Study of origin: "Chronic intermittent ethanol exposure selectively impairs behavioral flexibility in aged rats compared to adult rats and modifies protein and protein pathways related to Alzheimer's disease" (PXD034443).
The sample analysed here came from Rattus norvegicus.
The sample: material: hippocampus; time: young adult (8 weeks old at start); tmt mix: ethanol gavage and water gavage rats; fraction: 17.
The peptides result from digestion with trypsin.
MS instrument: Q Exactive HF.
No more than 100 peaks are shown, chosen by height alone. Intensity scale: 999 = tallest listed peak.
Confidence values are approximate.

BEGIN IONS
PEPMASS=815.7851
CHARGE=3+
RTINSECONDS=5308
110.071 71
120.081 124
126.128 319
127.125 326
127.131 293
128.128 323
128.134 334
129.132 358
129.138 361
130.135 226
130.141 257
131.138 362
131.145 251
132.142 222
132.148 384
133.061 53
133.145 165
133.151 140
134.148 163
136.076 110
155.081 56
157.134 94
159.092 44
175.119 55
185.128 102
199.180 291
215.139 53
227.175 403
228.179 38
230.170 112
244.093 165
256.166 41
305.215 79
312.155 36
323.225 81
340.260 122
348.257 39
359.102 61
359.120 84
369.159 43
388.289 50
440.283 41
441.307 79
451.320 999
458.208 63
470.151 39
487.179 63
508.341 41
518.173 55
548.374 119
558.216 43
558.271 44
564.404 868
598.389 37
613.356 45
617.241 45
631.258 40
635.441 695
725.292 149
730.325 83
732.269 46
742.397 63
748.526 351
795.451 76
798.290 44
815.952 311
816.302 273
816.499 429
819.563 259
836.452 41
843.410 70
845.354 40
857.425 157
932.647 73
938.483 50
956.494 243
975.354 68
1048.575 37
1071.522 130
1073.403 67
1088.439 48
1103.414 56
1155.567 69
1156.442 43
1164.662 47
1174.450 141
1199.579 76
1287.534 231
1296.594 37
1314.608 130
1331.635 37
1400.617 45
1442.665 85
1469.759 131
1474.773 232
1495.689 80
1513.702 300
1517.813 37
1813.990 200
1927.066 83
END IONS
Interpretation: IIITGDEDVDQDQALALAIK[TMTpro] - 0.99
Calculated mass: 2444.3335 Da | Bonds covered: 17 of 19 | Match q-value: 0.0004 | Protein's organism: Rattus norvegicus | Measured neutral mass: 2444.333 Da
Ion assignments: 126.128 tag reporter, 127.125 tag reporter, 127.131 tag reporter, 128.128 tag reporter, 128.134 tag reporter, 129.132 tag reporter, 129.138 tag reporter, 130.135 tag reporter, 130.141 tag reporter, 131.138 tag reporter, 131.145 tag reporter, 132.142 tag reporter, 132.148 tag reporter, 133.145 tag reporter, 133.151 tag reporter, 134.148 tag reporter, 157.134 int. AL-CO, 185.128 int. AL, 199.180 a2, 215.139 int. IT, 227.175 b2, 228.179 b2 isotope, 244.093 int. DQ, 256.166 int. ALA, 305.215 cleaved tag, 340.260 b3, 359.120 int. DQD, 441.307 b4, 451.320 y1, 487.179 int. DQDQ, 564.404 y2, 613.356 b6, 635.441 y3, 742.397 b7, 748.526 y4, 819.563 y5, 857.425 b8, 932.647 y6, 938.483 b9-H2O, 956.494 b9, 1071.522 b10, 1199.579 b11, 1296.594 b12-H2O, 1314.608 b12, 1442.665 b13, 1495.689 b14-H2O, 1513.702 b14